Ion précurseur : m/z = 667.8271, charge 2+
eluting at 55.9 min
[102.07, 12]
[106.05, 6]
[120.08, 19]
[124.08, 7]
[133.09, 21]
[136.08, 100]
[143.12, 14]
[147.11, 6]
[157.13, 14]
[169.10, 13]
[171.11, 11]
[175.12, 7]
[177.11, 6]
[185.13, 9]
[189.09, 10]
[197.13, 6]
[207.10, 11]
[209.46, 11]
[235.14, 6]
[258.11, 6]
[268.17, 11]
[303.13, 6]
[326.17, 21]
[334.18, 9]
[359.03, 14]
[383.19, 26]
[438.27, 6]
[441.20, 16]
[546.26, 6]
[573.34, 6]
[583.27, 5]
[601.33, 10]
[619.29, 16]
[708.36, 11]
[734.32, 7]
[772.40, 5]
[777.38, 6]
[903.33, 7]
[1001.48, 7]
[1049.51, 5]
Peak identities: y1 106.05 | y2 207.10 | y6 619.29 | y7 734.32 | y10 1001.48 | b2 171.11 | b3 334.18 | b6 601.33 | y2-H2O 189.09 | a2 143.12 | a6 573.34 | internal PA 169.10 | internal PAV 268.17 | internal DPL 326.17 | internal PAVD 383.19 | internal DPLD 441.20 | immonium Y 136.08
Likeliest peptide: GIYPAVDPLDSTS
Conf.: secure, 99%
PTMs: none; Formula: C59H91N13O22; Explained intensity: 59%; Bonds covered: 6 of 12; Order not fixed by the main ion series: G1-I2, P4-V6, P8-S11

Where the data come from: Material from Synechocystis sp. PCC 6803 substr. GT-I was analysed. The sample: strain: PCC 6803 substrain GT-I; material: cells; medium: BG-11; setting: turbidostat photobioreactor, artificial day-night light regime, 7% CO2. Proteins were proteolysed with trypsin. Fragmentation was carried out by HCD, with Q Exactive HF as the instrument.